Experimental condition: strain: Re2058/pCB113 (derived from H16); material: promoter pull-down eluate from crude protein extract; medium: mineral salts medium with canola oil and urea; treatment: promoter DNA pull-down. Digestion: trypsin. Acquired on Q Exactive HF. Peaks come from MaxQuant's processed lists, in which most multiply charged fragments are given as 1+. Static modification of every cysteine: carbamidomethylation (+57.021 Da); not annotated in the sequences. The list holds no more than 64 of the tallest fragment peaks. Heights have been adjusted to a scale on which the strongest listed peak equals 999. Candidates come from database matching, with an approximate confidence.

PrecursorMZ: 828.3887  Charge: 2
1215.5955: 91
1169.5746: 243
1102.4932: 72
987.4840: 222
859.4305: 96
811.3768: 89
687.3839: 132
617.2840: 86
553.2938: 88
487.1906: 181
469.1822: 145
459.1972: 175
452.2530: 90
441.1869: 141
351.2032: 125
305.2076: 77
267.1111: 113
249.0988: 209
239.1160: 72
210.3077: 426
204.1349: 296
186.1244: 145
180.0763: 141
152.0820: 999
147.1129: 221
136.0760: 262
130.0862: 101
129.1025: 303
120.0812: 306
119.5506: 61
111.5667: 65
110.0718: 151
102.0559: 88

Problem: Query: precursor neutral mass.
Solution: 1654.763 Da [(m/z − 1.00728) × 2].

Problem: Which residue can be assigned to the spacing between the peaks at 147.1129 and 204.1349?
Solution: The separation is 57.0220, consistent with glycine (G) at residue mass 57.0215.

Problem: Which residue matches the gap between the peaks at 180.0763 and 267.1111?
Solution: Measured gap 87.0348 versus residue mass 87.0320: a match to serine (S).

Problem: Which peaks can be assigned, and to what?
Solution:
147.1129	y1 +K
204.1349	y2 +G
351.2032	y3 +F
452.2530	y4 +T
553.2938	y5 +T
1169.5746	y11
180.0763	b1 +[+42.0106]-H
267.1111	b2 +S
487.1906	b4 +GY
811.3768	b8
129.1025	y1-H2O
130.0862	y1-NH3
186.1244	y2-H2O
249.0988	b2-H2O
469.1822	b4-H2O
152.0820	a1
239.1160	a2
459.1972	a4
102.0559	immonium E
110.0718	immonium H
120.0812	immonium F
136.0760	immonium Y

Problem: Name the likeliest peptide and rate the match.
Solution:
1. [+42.0106]-HSGYPGGIYETTFGK: 0.85

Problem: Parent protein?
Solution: Large ribosomal subunit protein uL13 (rplM, Q0KED9), residues 77 to 91.

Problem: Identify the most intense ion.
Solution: The peak at m/z 152.0820 is assigned to a1, which represents the first residue (H), charge 1+, minus CO.

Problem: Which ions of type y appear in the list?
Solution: y1, y2, y3, y4, y5 and y11.

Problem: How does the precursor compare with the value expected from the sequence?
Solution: Since the calculated m/z is 828.3886, the error works out to +0.1 ppm.